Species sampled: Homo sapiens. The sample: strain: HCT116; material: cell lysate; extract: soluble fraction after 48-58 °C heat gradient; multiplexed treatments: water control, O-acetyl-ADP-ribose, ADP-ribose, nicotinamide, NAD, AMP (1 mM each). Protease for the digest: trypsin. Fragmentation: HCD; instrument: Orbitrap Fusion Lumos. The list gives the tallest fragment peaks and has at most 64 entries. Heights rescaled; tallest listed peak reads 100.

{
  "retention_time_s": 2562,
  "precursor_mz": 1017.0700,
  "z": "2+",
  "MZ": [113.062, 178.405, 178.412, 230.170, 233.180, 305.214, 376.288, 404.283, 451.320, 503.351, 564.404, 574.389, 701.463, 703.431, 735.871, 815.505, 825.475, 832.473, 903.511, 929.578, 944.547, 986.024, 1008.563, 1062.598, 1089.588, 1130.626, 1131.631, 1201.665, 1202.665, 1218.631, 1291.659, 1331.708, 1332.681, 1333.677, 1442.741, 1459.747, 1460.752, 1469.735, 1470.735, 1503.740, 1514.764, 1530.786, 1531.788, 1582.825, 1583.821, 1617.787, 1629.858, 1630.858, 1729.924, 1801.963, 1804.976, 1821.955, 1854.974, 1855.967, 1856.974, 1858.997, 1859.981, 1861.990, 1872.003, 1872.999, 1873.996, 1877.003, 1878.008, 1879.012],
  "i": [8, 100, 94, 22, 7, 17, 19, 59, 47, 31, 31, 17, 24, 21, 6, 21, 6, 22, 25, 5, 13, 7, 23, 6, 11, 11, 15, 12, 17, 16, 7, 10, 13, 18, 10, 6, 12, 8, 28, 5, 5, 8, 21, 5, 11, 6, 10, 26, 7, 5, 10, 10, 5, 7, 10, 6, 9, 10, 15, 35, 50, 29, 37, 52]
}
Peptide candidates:
- [TMTpro]-VVAEEAWENHLK[TMTpro] (firm, 99%)
Precursor error: +0.8 ppm
Intensity explained: 43%
From protein: Ubiquitin carboxyl-terminal hydrolase 15 (USP15, Q9Y4E8)
Position in protein: 417-428
Taxon: Homo sapiens
Observed mass: 2032.125 Da
Peak identities: 404.283 b1, 451.320 y1, 564.404 y2, 503.351 b2, 903.511 b6, 701.463 y3, 1008.563 precursor-NH3++, 832.473 b5, 703.431 b4, 815.505 y4, 376.288 a1, 1333.677 b9 isotope, 305.214 cleaved tag, 1202.665 y7 isotope, 574.389 b3, 1218.631 b8, 1131.631 y6 isotope, 1332.681 b9, 944.547 y5, 1201.665 y7, 1130.626 y6, 1089.588 b7, 1629.858 y11, 1469.735 b10, 1530.786 y10, 1459.747 y9, 1582.825 b11